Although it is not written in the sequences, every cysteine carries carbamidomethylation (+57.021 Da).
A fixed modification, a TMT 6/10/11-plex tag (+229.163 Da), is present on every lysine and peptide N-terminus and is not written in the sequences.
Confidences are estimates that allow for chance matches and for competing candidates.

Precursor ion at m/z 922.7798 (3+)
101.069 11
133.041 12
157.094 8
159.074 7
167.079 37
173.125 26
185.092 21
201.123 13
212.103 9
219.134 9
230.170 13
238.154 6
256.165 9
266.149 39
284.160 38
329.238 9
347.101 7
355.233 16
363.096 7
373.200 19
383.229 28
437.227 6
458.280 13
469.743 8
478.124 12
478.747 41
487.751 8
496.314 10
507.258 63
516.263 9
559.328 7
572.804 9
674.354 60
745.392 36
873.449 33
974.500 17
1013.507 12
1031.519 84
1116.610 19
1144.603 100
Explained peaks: [(219.134, "y(2) +IS"), (329.238, "b(1) +V"), (458.280, "b(2) +E"), (559.328, "b(3) +T"), (674.354, "b(4) +D"), (745.392, "b(5) +A"), (873.449, "b(6) +Q"), (974.500, "b(7) +T"), (1031.519, "b(8) +G"), (1144.603, "b(9) +L"), (201.123, "y(2)-H2O"), (1013.507, "b(8)-H2O"), (1116.610, "a(9)"), (185.092, "int(PS)"), (266.149, "int(PSV-H2O)"), (284.160, "int(PSV)"), (347.101, "int(GEC)"), (363.096, "int(CSD)"), (383.229, "int(PSVV)"), (478.124, "int(CSDD)"), (496.314, "int(PSVVL)"), (101.069, "imm. Q"), (230.170, "cleaved tag")]
Top hit: VETDAQTGLPSVVLGECSDDSASIS
Estimated confidence: 90%
Lower-ranked matches: none found
Modified residues: only the fixed ones; Molecular formula: C111[13C]4H189N28[15N]O47S; Precursor mass error: +2.2 ppm; Neutral mass: 2765.318 Da; Peptide ends: one end was not made by the enzyme

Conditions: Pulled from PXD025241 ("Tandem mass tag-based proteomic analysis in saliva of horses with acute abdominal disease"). The sample was prepared from Equus caballus. The study asks how the salivary proteome of horses changes with acute abdominal disease, to find possible biomarkers. Saliva from diseased horses and healthy horses was labelled with TMT 6-plex and run in multiplexed sets, each containing a pooled internal standard. Recorded for this sample: material: saliva; mixed conditions: acute abdominal disease and healthy horses with pooled internal standard. For digestion, trypsin was used. The instrument was Q Exactive Plus.